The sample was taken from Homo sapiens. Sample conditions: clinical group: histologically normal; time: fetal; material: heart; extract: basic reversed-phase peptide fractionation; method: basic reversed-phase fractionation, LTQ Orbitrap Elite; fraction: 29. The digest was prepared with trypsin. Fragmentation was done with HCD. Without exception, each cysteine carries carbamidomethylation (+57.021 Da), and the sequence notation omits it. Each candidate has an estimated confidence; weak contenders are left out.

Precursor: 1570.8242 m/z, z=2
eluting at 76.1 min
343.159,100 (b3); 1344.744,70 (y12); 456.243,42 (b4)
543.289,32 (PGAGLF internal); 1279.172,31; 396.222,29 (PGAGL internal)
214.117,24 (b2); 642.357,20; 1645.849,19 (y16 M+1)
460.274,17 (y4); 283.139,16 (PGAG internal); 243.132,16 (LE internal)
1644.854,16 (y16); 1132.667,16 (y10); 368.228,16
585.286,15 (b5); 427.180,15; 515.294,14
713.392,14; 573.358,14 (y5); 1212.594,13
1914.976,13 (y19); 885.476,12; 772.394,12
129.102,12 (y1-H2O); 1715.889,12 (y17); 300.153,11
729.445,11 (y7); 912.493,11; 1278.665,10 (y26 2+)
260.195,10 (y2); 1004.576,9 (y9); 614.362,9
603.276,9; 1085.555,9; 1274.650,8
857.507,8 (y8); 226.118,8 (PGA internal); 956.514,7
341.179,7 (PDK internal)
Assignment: (+43.01)-GLELEPGAGLFVAQAGGADPDKFQGVIAELK
Estimated probability: 99%
Mods: carbamylation on the N-terminus
Molecular formula: C141H222N36O45
Theoretical neutral mass: 3139.6190 Da
Share of listed intensity explained: 71%
Protein match: Collagen alpha-1(XVIII) chain (COL18A1, P39060)
Residues: 609-639
Protein's organism: Homo sapiens
Order not shown by the fragments: G1-L2, P6-V12, A13-Q14, G16-D19, P20-D21, G25-V26, A28-E29, L30-K31